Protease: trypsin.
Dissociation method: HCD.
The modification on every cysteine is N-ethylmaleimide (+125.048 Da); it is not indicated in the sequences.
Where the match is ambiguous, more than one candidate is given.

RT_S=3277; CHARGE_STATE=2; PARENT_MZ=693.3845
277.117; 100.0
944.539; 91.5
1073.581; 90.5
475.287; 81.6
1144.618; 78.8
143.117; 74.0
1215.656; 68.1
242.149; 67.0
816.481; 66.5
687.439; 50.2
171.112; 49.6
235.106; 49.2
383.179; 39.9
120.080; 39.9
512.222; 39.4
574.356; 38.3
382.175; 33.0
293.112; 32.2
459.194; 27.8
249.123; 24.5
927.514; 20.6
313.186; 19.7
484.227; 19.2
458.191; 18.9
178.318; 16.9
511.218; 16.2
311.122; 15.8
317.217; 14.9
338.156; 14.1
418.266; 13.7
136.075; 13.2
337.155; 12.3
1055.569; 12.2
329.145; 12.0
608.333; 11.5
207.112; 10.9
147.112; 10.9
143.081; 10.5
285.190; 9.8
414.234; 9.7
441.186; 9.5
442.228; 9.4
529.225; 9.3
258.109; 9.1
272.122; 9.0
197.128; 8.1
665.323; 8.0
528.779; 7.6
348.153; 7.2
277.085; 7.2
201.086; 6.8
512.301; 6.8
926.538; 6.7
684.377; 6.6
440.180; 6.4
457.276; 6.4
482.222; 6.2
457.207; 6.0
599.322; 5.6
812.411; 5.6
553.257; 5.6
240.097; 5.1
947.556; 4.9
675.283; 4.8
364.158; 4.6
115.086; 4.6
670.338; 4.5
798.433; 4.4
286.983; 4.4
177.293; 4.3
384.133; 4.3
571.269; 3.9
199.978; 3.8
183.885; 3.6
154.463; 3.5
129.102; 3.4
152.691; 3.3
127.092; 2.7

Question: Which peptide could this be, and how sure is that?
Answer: GIAAEQELVGTGIK (confidence 99%)

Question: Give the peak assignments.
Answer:
- 115.086: int AA-CO
- 129.102: y1-H2O
- 143.081: int AA
- 143.117: a2
- 147.112: y1
- 171.112: b2
- 201.086: int AE
- 240.097: int EQ-H2O
- 242.149: b3
- 258.109: int EQ
- 272.122: int AAE
- 285.190: a4
- 313.186: b4
- 317.217: y3
- 329.145: int AEQ
- 414.234: a5
- 418.266: y4
- 442.228: b5
- 457.276: y5-H2O
- 458.191: int AEQE
- 475.287: y5
- 528.779: y10-NH3++
- 553.257: b6-NH3
- 574.356: y6
- 599.322: y12-H2O++
- 608.333: y12++
- 684.377: p-H2O++
- 687.439: y7
- 812.411: b8
- 816.481: y8
- 926.538: y9-H2O
- 927.514: y9-NH3
- 944.539: y9
- 1055.569: y10-H2O
- 1073.581: y10
- 1144.618: y11
- 1215.656: y12